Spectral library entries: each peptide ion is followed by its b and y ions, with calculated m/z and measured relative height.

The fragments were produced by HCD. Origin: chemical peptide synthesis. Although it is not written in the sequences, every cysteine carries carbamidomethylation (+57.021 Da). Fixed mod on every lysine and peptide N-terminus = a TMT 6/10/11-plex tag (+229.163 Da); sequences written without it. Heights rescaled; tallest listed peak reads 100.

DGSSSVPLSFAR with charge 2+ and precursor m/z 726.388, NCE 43
175.12:83 (y1),
246.16:10 (y2),
345.20:39 (b1),
393.22:9 (y3),
402.22:11 (b2),
480.26:11 (y4),
489.25:17 (b3),
576.28:28 (b4),
593.34:3 (y5),
663.31:100 (b5),
690.39:34 (y6),
762.38:80 (b6),
789.46:9 (y7),
859.44:5 (b7),
876.49:5 (y8),
963.53:6 (y9),
972.52:6 (b8),
1050.56:3 (y10),
1059.55:5 (b9),
1107.58:43 (y11)

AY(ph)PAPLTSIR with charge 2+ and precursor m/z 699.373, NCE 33
175.12:100 (y1),
288.20:16 (y2),
295.19:1 (y5²⁺),
301.21:61 (b1),
375.24:27 (y3),
379.23:2 (y7²⁺),
427.76:1 (y8²⁺),
476.28:30 (y4),
544.24:79 (b2),
549.27:3 (y9²⁺),
589.37:3 (y5),
641.29:3 (b3),
686.42:45 (y6),
712.33:92 (b4),
757.46:4 (y7),
809.38:2 (b5),
854.51:59 (y8),
922.46:25 (b6),
1023.51:3 (b7),
1097.54:17 (y9),
1110.54:2 (b8)

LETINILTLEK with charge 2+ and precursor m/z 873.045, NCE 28
343.25:50 (b1),
376.28:100 (y1),
472.30:50 (b2),
719.45:50 (y4),
832.53:50 (y5),
913.56:50 (b6)

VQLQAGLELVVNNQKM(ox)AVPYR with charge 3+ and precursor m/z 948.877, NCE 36
175.12:55 (y1),
329.24:77 (b1),
338.18:2 (y2),
435.24:100 (y3),
457.30:74 (b2),
534.30:21 (y4),
570.38:47 (b3),
605.34:19 (y5),
676.37:6 (y9²⁺),
698.44:72 (b4),
733.39:6 (y10²⁺),
752.38:3 (y6),
769.48:48 (b5),
782.93:6 (y11²⁺),
826.50:70 (b6),
889.00:9 (y13²⁺),
939.58:35 (b7),
953.52:4 (y14²⁺),
1047.13:21 (b15²⁺),
1068.63:83 (b8),
1074.10:9 (y17²⁺),
1109.63:5 (y7),
1120.65:9 (b16²⁺),
1138.13:10 (y18²⁺),
1156.16:9 (b17²⁺),
1181.71:45 (b9),
1194.67:6 (y19²⁺),
1205.70:20 (b18²⁺),
1237.69:5 (y8),
1258.70:16 (y20²⁺),
1280.78:31 (b10),
1379.85:11 (b11),
1493.89:5 (b12)

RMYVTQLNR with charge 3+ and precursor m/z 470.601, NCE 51
175.12:100 (y1),
193.64:85 (b1²⁺),
259.16:17 (b2²⁺),
289.16:16 (y2),
340.69:23 (b3²⁺),
386.27:21 (b1),
390.23:10 (b4²⁺),
402.25:17 (y3),
440.75:5 (b5²⁺),
517.31:7 (b2),
530.30:10 (y4),
631.35:18 (y5),
680.38:15 (b3),
730.42:4 (y6),
779.44:5 (b4),
880.49:3 (b5),
893.48:4 (y7),
1024.52:2 (y8)

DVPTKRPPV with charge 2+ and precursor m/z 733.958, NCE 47
215.14:30 (y2),
312.19:30 (y3),
345.20:100 (b1),
413.28:2 (y5²⁺),
444.27:26 (b2),
468.29:6 (y4),
500.32:3 (b5²⁺),
512.33:11 (y7²⁺),
541.32:4 (b3),
561.86:9 (y8²⁺),
578.37:2 (b6²⁺),
642.37:4 (b4),
926.60:2 (y6),
999.62:2 (b5),
1023.65:12 (y7),
1122.72:15 (y8)

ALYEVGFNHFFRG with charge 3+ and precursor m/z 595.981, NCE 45
232.14:8 (y2),
301.21:59 (b1),
332.17:8 (y5²⁺),
379.21:23 (y3),
389.19:2 (y6²⁺),
414.29:100 (b2),
491.24:3 (y8²⁺),
526.28:41 (y4),
577.35:68 (b3),
663.34:17 (y5),
706.40:73 (b4),
805.47:8 (b5),
862.49:12 (b6),
924.45:4 (y7),
981.47:9 (y8),
1080.54:2 (y9)